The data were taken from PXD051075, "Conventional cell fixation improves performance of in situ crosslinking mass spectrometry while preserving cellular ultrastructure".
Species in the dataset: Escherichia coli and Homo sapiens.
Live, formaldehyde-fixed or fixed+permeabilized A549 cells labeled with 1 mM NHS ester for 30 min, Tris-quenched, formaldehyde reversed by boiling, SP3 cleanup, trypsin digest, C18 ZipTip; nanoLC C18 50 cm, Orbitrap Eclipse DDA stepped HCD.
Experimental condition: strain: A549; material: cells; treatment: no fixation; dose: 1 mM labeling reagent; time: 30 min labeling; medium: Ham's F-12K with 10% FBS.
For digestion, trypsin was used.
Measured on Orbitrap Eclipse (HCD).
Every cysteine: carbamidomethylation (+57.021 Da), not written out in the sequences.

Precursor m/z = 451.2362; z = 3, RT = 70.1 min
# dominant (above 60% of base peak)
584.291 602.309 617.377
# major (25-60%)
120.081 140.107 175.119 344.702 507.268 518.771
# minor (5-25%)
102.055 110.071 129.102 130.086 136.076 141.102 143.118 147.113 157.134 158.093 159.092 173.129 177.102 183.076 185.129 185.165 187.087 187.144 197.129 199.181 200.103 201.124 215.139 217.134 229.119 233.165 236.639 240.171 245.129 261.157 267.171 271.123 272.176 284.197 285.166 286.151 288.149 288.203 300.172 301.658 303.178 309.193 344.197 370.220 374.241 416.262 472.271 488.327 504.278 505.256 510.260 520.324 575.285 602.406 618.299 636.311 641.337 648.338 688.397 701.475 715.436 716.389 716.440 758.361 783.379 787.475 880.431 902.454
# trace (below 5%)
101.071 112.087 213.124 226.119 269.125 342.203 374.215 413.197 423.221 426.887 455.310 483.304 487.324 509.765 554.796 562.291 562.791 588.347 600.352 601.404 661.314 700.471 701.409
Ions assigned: 175.119 [y1 +R], 303.178 [y2 +Q], 507.268 [y4 +GF], 636.311 [y5 +E], 783.379 [y6 +F], 880.431 [y7 +P], 518.771 [y8²⁺ +R], 584.291 [y9²⁺ +M], 185.129 [b1 +(+56.03)-K], 472.271 [b3 +MR], 236.639 [b3²⁺], 285.166 [b4²⁺ +P], 716.389 [b5 +F], 423.221 [b6²⁺ +E], 902.454 [b7 +G], 158.093 [y1-NH3], 286.151 [y2-NH3], 618.299 [y5-H2O], 509.765 [y8-H2O²⁺], 510.260 [y8-NH3²⁺], 575.285 [y9-H2O²⁺], 157.134 [a1], 688.397 [a5], 101.071 [immonium Q], 102.055 [immonium E], 112.087 [immonium R-NH3], 120.081 [immonium F]
Plausible peptides:
1) (+56.03)-KMRPFEGFQR: 70%
2) K(+56.03)MRPFEGFQR: 15%
Measured neutral mass: 1350.687 Da